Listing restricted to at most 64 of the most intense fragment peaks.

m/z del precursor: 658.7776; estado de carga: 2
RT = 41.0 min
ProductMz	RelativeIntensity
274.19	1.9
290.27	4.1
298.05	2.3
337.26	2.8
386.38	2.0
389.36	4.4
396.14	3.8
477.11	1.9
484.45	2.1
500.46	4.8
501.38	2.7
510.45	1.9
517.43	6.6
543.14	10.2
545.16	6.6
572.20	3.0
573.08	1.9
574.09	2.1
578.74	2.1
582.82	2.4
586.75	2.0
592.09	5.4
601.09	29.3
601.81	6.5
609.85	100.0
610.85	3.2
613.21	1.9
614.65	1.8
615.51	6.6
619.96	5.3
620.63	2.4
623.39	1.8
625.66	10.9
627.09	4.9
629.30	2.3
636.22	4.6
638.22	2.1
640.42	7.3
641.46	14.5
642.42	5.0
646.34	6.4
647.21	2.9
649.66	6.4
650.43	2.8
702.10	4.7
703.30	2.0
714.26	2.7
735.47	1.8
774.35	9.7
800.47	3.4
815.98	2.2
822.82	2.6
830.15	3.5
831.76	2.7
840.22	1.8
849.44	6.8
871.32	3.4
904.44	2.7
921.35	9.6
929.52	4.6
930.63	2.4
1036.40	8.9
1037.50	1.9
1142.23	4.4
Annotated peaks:
609.85: p-H3PO4++
543.14: b4
774.35: y6
921.35: y7
1036.40: y8
646.34: y5
929.52: b8-H3PO4
396.14: b3
647.21: y5 13C
904.44: y7-NH3
930.63: b8-H3PO4 13C
298.05: b3-H3PO4
629.30: y5-NH3
1037.50: y8 13C
Top candidate: S(+79.97)LDFQEQVDR
Estimated confidence: high
Modified residues: phosphorylation on S1
Calculated mass: 1315.5446 Da
Explained intensity: 43%
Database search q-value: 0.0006
Organism: Mus musculus
Order not fixed by the main ion series: S1-L2, E6-R10

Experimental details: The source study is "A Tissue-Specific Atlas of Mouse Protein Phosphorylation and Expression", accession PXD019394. The material is from Mus musculus. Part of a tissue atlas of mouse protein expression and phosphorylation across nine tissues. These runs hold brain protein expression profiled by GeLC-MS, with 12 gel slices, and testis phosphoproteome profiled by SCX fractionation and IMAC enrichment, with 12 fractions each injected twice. Experimental condition: run type: fraction series; material: testis; extract: phosphopeptides, SCX-IMAC enrichment; fraction: 3. Peptides were produced with trypsin as the protease. Fragmentation: CID; instrument: LTQ Orbitrap. Fragments were measured at unit resolution, so match them within 0.5 m/z.